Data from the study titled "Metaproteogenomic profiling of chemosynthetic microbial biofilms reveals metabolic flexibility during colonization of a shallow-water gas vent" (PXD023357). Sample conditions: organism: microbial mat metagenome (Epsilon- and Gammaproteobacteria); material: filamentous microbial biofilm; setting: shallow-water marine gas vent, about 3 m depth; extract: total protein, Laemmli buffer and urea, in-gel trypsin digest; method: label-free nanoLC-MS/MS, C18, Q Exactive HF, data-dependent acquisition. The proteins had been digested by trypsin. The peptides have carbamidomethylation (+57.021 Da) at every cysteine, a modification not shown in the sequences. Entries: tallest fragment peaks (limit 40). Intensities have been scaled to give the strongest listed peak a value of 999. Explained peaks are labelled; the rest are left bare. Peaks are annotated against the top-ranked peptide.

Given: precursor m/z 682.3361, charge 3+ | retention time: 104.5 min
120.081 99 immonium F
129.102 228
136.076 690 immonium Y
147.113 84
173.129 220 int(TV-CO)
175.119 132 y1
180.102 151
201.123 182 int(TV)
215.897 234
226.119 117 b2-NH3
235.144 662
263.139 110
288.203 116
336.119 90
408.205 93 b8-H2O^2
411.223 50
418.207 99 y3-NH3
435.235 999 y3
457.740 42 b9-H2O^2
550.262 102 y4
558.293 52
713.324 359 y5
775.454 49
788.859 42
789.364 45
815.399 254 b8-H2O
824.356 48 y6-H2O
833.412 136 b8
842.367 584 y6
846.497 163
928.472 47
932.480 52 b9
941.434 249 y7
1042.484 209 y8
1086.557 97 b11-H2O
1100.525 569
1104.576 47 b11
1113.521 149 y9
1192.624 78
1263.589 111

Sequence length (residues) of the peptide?
18 residues.

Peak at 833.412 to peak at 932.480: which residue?
The difference is 99.068, which corresponds to valine (V), residue mass 99.068.

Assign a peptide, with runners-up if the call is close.
NKFGVEGTVATVEYDPYR
Chance of being right: 98%
Other candidates: none

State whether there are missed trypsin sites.
Missed cleavages: 1; C-terminal to K2.

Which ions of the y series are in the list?
y1, y3, y4, y5, y6, y7, y8 and y9.

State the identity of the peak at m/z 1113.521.
m/z 1113.521 corresponds to y9, i.e. the last 9 residues (ATVEYDPYR), charge 1+.

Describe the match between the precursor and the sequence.
The calculated value is m/z 682.3373, and the resulting error is -1.8 ppm.